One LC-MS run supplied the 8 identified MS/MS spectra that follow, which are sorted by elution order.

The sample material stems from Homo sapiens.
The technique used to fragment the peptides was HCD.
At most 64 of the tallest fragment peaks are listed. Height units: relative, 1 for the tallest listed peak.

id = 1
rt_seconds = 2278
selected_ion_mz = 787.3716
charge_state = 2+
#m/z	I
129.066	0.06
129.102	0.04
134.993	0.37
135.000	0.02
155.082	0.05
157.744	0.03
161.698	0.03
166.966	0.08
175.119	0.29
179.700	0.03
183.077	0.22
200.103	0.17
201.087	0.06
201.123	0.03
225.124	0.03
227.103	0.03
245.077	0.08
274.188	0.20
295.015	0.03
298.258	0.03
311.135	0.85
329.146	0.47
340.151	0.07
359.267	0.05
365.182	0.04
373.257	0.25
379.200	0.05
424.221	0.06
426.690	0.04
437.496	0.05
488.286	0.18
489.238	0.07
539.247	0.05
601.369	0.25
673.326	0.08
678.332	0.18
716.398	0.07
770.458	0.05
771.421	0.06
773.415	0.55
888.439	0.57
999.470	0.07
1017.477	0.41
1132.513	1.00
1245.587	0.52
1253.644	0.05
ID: EAQLDEDGDLDVVR
Probability: 0.99
Other contenders: none in contention
Modifications: none
Bonds covered: 12 of 13
Protein match: Methyltransferase-like protein 22 (METTL22, Q9BUU2)
Peaks accounted for: 175.12 y1, 183.08 b2-H2O, 200.10 internal-AQ, 201.09 b2, 245.08 internal-DE, 274.19 y2, 311.14 b3-H2O, 329.15 b3, 373.26 y3, 424.22 b4-H2O, 488.29 y4, 539.25 b5-H2O, 601.37 y5, 678.33 y12-H2O^2, 716.40 y6, 773.42 y7, 888.44 y8, 999.47 y9-H2O, 1017.48 y9, 1132.51 y10, 1245.59 y11

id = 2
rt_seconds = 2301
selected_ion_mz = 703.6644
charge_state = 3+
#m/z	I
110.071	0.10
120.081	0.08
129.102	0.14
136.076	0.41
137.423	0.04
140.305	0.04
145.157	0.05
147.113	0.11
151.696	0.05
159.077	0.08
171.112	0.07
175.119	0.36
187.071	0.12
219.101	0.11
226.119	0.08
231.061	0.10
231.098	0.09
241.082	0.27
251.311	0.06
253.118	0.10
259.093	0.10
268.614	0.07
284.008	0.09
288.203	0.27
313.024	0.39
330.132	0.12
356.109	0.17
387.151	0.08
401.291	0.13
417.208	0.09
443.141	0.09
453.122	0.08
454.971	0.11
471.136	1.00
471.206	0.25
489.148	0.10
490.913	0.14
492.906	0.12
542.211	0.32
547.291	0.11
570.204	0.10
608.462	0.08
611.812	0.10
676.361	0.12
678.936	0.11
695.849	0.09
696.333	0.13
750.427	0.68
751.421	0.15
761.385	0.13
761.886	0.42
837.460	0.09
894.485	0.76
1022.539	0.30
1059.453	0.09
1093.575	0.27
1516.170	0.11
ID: EEDDVLGEEAQGSPHDIIR
Probability: 0.99
Other contenders: none in contention
Modifications: none
Bonds covered: 12 of 18
Protein match: Methyltransferase-like protein 22 (METTL22, Q9BUU2)
Peaks accounted for: 110.07 Imm-H, 159.08 internal-GE-CO, 171.11 internal-LG, 175.12 y1, 187.07 internal-GE, 231.06 internal-DD, 231.10 a2, 241.08 b2-H2O, 259.09 b2, 288.20 y2, 330.13 internal-DDV, 356.11 b3-H2O, 387.15 internal-GEEA, 401.29 y3, 471.14 b4-H2O, 489.15 b4, 547.29 y10^2, 570.20 b5-H2O, 611.81 y11^2, 696.33 y13-NH3^2, 750.43 y6, 761.39 y14^2, 837.46 y7, 894.49 y8, 1022.54 y9, 1093.58 y10

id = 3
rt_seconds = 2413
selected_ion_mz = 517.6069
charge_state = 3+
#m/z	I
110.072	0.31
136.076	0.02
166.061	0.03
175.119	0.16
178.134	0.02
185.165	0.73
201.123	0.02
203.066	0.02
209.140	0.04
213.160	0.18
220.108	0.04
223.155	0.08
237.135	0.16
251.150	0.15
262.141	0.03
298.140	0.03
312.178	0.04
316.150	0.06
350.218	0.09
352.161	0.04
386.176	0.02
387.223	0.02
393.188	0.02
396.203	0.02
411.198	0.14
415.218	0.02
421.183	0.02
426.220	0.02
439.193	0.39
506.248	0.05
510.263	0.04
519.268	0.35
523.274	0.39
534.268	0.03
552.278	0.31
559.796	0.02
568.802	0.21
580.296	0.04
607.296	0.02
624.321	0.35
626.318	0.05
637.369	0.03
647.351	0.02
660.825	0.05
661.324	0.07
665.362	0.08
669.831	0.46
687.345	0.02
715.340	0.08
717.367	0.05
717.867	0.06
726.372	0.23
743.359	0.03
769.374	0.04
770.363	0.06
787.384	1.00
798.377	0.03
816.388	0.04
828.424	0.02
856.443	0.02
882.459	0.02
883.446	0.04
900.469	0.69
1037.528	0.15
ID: VLSDVHLYTPNHR
Probability: 0.99
Other contenders: none in contention
Modifications: none
Bonds covered: 12 of 12
Protein match: Methyltransferase-like protein 22 (METTL22, Q9BUU2)
Peaks accounted for: 110.07 Imm-H, 136.08 Imm-Y, 175.12 y1, 185.17 a2, 201.12 internal-LS, 203.07 internal-SD, 209.14 internal-VH-CO, 213.16 b2, 223.16 internal-HL-CO, 237.14 internal-VH, 251.15 internal-HL, 262.14 y4^2, 298.14 internal-LSD-H2O, 312.18 y2, 316.15 internal-LSD, 350.22 internal-VHL, 352.16 internal-DVH, 387.22 a4, 415.22 b4, 426.22 y3, 439.19 internal-SDVH, 506.25 y4-NH3, 510.26 y8-H2O^2, 519.27 y8^2, 523.27 y4, 559.80 y9-H2O^2, 568.80 y9^2, 607.30 y5-NH3, 624.32 y5, 626.32 y10^2, 660.83 y11-H2O^2, 661.32 y11-NH3^2, 669.83 y11^2, 717.37 y12-H2O^2, 717.87 y12-NH3^2, 726.37 y12^2, 769.37 y6-H2O, 770.36 y6-NH3, 787.38 y6, 882.46 y7-H2O, 883.45 y7-NH3, 900.47 y7, 1037.53 y8

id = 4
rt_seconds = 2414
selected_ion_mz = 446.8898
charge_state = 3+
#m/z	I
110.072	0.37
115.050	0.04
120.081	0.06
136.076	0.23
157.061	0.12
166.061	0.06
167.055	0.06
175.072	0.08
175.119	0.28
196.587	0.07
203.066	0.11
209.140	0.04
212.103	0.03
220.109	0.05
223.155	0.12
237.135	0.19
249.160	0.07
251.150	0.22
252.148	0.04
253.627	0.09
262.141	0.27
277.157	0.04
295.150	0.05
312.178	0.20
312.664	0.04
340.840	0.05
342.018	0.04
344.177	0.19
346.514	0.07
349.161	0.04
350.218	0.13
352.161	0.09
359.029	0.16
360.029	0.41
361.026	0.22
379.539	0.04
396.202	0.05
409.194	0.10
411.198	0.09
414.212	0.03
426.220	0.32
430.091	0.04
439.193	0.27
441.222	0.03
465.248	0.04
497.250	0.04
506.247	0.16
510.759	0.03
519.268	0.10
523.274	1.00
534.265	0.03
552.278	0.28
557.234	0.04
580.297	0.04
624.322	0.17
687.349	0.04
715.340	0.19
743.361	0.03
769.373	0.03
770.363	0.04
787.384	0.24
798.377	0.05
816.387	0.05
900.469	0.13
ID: SDVHLYTPNHR
Probability: 0.99
Other contenders: none in contention
Modifications: none
Bonds covered: 9 of 10
Protein match: Methyltransferase-like protein 22 (METTL22, Q9BUU2)
Peaks accounted for: 110.07 Imm-H, 136.08 Imm-Y, 175.07 a2, 175.12 y1, 203.07 b2, 209.14 internal-VH-CO, 212.10 internal-PN, 223.16 internal-HL-CO, 237.14 internal-VH, 249.16 internal-LY-CO, 251.15 internal-HL, 253.63 y4-NH3^2, 262.14 y4^2, 277.16 internal-LY, 295.15 y2-NH3, 312.18 y2, 312.66 y5^2, 346.51 y8^3, 349.16 internal-PNH, 350.22 internal-VHL, 352.16 internal-DVH, 379.54 y9^3, 409.19 y3-NH3, 411.20 a4, 414.21 internal-HLY, 426.22 y3, 439.19 b4, 465.25 internal-DVHL, 506.25 y4-NH3, 510.76 y8-NH3^2, 519.27 y8^2, 523.27 y4, 534.27 b5-H2O, 552.28 b5, 624.32 y5, 687.35 a6, 715.34 b6, 769.37 y6-H2O, 770.36 y6-NH3, 787.38 y6, 798.38 b7-H2O, 816.39 b7, 900.47 y7

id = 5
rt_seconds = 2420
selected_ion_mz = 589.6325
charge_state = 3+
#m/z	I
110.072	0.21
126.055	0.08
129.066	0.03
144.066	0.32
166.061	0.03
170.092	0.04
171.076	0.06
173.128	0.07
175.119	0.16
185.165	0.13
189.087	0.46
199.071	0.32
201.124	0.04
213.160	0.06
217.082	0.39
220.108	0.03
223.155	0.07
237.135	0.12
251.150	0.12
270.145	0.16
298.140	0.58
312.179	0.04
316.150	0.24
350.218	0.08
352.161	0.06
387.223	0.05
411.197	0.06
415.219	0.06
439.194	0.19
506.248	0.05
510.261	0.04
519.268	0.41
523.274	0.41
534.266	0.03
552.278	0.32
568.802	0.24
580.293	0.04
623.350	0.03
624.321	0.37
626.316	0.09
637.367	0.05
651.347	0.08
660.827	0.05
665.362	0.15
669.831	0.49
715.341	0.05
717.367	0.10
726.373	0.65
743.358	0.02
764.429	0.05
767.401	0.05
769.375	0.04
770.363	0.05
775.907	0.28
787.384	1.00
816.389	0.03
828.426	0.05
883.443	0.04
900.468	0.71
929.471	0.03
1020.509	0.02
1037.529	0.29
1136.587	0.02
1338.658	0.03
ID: DTVLSDVHLYTPNHR
Probability: 0.99
Other contenders: none in contention
Modifications: none
Bonds covered: 12 of 14
Protein match: Methyltransferase-like protein 22 (METTL22, Q9BUU2)
Peaks accounted for: 110.07 Imm-H, 173.13 internal-TV-CO, 175.12 y1, 185.17 internal-VL-CO, 189.09 a2, 199.07 b2-H2O, 201.12 internal-TV, 213.16 internal-VL, 217.08 b2, 223.16 internal-HL-CO, 237.14 internal-VH, 251.15 internal-HL, 298.14 b3-H2O, 312.18 y2, 316.15 b3, 350.22 internal-VHL, 352.16 internal-DVH, 415.22 internal-VLSD, 439.19 internal-SDVH, 506.25 y4-NH3, 510.26 y8-H2O^2, 519.27 y8^2, 523.27 y4, 568.80 y9^2, 624.32 y5, 626.32 y10^2, 660.83 y11-H2O^2, 669.83 y11^2, 717.37 y12-H2O^2, 726.37 y12^2, 767.40 y13-NH3^2, 769.38 y6-H2O, 770.36 y6-NH3, 775.91 y13^2, 787.38 y6, 883.44 y7-NH3, 900.47 y7, 1020.51 y8-NH3, 1037.53 y8, 1136.59 y9, 1338.66 y11

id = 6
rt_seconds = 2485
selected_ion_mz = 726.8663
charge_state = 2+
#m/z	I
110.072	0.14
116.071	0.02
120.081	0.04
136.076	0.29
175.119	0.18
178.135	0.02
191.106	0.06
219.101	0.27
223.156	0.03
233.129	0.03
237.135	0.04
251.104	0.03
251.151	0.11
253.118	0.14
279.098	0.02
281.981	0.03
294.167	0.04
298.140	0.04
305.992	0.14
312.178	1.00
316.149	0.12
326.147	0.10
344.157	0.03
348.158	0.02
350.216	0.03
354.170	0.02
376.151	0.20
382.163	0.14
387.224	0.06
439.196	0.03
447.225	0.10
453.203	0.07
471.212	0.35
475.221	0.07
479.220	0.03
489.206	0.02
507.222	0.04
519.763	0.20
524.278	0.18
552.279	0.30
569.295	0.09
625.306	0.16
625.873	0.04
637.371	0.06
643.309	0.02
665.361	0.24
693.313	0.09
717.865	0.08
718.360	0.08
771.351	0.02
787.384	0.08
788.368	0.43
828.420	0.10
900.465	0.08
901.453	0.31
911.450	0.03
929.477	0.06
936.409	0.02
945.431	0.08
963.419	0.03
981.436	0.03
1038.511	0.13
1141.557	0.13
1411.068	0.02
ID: LSDVHLYTPN[Deamidated]HR
Probability: 0.99
Other contenders: none in contention
Modifications: deamidation on N10
Bonds covered: 8 of 11
Protein match: Methyltransferase-like protein 22 (METTL22, Q9BUU2)
Peaks accounted for: 110.07 Imm-H, 136.08 Imm-Y, 175.12 y1, 223.16 internal-HL-CO, 237.14 internal-VH, 251.15 internal-HL, 294.17 y2-H2O, 298.14 b3-H2O, 312.18 y2, 316.15 b3, 350.22 internal-VHL, 439.20 internal-SDVH, 519.76 y8^2, 552.28 b5, 569.30 y9^2, 625.31 y5, 637.37 a6, 665.36 b6, 717.87 precursor-H2O^2, 718.36 precursor-NH3^2, 771.35 y6-NH3, 788.37 y6, 828.42 b7, 901.45 y7, 929.48 b8, 1038.51 y8, 1141.56 b10

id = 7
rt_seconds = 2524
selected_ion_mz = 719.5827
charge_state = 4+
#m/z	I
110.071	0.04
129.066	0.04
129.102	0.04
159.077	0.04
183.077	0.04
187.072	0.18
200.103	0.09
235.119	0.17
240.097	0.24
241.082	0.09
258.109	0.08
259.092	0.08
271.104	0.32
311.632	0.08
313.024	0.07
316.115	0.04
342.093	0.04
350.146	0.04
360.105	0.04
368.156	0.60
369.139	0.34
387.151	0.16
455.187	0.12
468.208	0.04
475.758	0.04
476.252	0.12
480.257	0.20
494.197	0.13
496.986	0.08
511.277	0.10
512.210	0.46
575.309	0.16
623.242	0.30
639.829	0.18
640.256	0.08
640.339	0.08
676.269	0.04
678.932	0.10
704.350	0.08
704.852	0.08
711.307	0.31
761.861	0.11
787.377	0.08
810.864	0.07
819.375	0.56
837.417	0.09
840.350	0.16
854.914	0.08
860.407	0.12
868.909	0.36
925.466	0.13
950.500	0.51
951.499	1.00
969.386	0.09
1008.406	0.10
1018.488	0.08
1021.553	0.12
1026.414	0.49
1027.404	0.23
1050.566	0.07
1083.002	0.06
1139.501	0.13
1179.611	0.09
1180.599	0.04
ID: DKVHPM[Oxidation]ILAQEEDDVLGEEAQGSPHD
Probability: 0.99
Other contenders: none in contention
Modifications: oxidation on M6
Bonds covered: 19 of 25
Protein match: Methyltransferase-like protein 22 (METTL22, Q9BUU2)
Peaks accounted for: 110.07 Imm-H, 159.08 internal-GE-CO, 187.07 internal-GE, 200.10 internal-AQ, 235.12 internal-HP, 240.10 internal-QE-H2O, 241.08 internal-EE-H2O, 258.11 internal-QE, 259.09 internal-EE, 271.10 y2, 311.63 y6-H2O^2, 316.12 internal-GEE, 342.09 internal-EDD-H2O, 350.15 y3-H2O, 360.11 internal-EDD, 368.16 y3, 369.14 internal-QEE-H2O, 387.15 internal-QEE, 455.19 y4, 475.76 b8^2, 480.26 b4, 494.20 y5-H2O, 511.28 b9^2, 512.21 y5, 575.31 b10^2, 623.24 y6-NH3, 639.83 b11^2, 640.26 y6, 704.35 b12^2, 704.85 b12^2 M+1, 711.31 y7, 761.86 b13^2, 810.86 b14-NH3^2, 819.38 b14^2, 837.42 b7, 840.35 y8, 860.41 b15-NH3^2, 868.91 b15^2, 925.47 b16^2, 950.50 b8, 969.39 y9, 1008.41 y10-H2O, 1018.49 b18^2, 1021.55 b9, 1026.41 y10, 1083.00 b19^2, 1139.50 y11

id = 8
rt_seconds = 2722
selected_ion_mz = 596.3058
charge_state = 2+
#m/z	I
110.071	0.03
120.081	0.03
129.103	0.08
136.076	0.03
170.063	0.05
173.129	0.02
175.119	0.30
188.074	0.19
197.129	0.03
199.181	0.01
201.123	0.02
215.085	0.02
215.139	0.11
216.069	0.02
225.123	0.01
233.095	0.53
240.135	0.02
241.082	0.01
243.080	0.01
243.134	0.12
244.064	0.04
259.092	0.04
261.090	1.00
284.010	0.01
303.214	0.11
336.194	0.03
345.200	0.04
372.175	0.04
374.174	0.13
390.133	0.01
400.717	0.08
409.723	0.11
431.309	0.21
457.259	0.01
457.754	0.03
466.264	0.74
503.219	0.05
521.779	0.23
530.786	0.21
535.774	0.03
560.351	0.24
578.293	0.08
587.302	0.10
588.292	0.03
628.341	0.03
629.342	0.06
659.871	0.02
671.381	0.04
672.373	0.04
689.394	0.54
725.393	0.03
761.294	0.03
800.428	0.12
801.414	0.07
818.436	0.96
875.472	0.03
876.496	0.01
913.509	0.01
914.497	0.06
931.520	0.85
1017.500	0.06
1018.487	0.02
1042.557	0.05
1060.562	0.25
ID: MEIEEEKKR
Probability: 0.99
Other contenders: none in contention
Modifications: none
Bonds covered: 8 of 8
Protein match: DNA/RNA-binding protein KIN17 (KIN, O60870)
Peaks accounted for: 175.12 y1, 215.14 internal-EI-CO, 225.12 internal-EI-H2O, 233.10 a2, 241.08 internal-EE-H2O, 243.08 b2-H2O, 243.13 internal-EI, 259.09 internal-EE, 261.09 b2, 303.21 y2, 336.19 y5-H2O^2, 345.20 y5^2, 372.18 internal-EIE, 374.17 b3, 400.72 y6-H2O^2, 409.72 y6^2, 431.31 y3, 457.26 y7-H2O^2, 457.75 y7-NH3^2, 466.26 y7^2, 503.22 b4, 521.78 y8-H2O^2, 530.79 y8^2, 560.35 y4, 587.30 precursor-H2O^2, 671.38 y5-H2O, 672.37 y5-NH3, 689.39 y5, 800.43 y6-H2O, 801.41 y6-NH3, 818.44 y6, 913.51 y7-H2O, 914.50 y7-NH3, 931.52 y7, 1017.50 b8, 1042.56 y8-H2O, 1060.56 y8